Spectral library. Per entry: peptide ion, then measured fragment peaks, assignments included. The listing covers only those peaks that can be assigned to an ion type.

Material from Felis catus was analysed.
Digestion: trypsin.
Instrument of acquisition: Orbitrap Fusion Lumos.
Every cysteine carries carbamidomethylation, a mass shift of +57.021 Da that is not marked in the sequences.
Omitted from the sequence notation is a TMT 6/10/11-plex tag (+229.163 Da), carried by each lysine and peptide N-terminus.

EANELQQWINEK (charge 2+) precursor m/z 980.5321
159.0910 32 imm. W
230.1695 100 whole tag
359.2114 34 b1
376.2747 61 y1
430.2485 24 b2
544.2908 27 b3
619.3591 44 y3
673.3329 48 b4
732.4361 22 y4
786.4186 42 b5
914.4772 33 b6
918.5211 33 y5
972.0146 46 parent-NH3^2
1042.5349 40 b7
Confidence in the match: firm

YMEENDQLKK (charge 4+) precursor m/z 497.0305
102.0546 26 imm. E
136.0754 36 imm. Y
230.1699 92 whole tag
367.2708 100 y2^2
376.2762 97 y1
393.2336 41 b1
423.8134 69 y3^2
479.3295 45 y4-NH3^2
487.8429 43 y4^2
524.2745 57 b2
545.3558 32 y5^2
602.3771 31 y6^2
653.3176 54 b3
782.3613 31 b4
Confidence in the match: firm

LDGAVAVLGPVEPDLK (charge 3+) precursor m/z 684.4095
155.0812 9 int GP
169.1330 24 int PV-CO
197.1280 16 int PV
213.0865 6 int PD
230.1695 21 whole tag
254.1491 6 int GPV
326.1703 10 int PVE
343.2537 9 b1
376.2750 33 y1
458.2810 10 b2
489.3592 37 y2
586.3392 22 b4
604.3860 12 y3
701.4383 100 y4
728.4503 7 a6
756.4439 98 b6
812.4694 9 y5-H2O
827.5200 6 a7
830.4804 16 y5
855.5114 62 b7
968.5967 26 b8
1025.6157 31 b9
1026.6042 29 y7
1083.6205 20 y8
Confidence in the match: firm

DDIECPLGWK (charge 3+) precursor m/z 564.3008
102.0545 17 imm. E
133.0424 23 imm. C(cam)
230.1693 45 whole tag
376.2747 81 y1
460.2234 17 b2
562.3535 28 y2
573.3066 28 b3
619.3759 100 y3
702.3497 56 b4
834.3838 15 a5
862.3784 59 b5
Confidence in the match: firm

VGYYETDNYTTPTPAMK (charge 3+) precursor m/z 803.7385
136.0750 43 imm. Y
169.0963 10 int PA
171.1120 11 int TP-CO
199.1068 12 int TP
230.1692 38 whole tag
329.2375 7 b1
338.2057 35 y4^2
376.2747 41 y1
507.3147 35 y2
549.3213 30 b3
578.3510 27 y3
675.4036 100 y4
712.3835 33 b4
776.4503 13 y5
813.4298 7 a5
841.4262 43 b5
855.4948 9 y6-H2O
873.5031 74 y6
942.4755 11 b6
974.5516 10 y7
1057.4996 46 b7
1171.5415 53 b8
1306.6086 8 a9
1334.6051 12 b9
Confidence in the match: firm

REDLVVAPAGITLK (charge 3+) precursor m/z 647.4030
141.1017 16 int AP-CO
169.0966 18 int AP
226.1178 32 int PAG
230.1695 29 whole tag
315.6736 55 b3^2
372.2158 27 b4^2
376.2751 61 y1
421.7496 49 b5^2
464.8051 17 y7^2
471.2839 56 b6^2
489.3582 57 y2
506.8023 77 b7^2
555.3273 21 b8^2
590.4061 100 y3
619.3576 41 b10^2
630.3372 11 b3
703.4887 16 y4
743.4221 17 b4
760.5116 66 y5
814.4919 17 a5
831.5474 27 y6
842.4904 40 b5
913.5651 16 a6
928.6002 63 y7
941.5581 39 b6
984.5992 25 a7
1012.5944 59 b7
1237.7078 21 b10
Confidence in the match: firm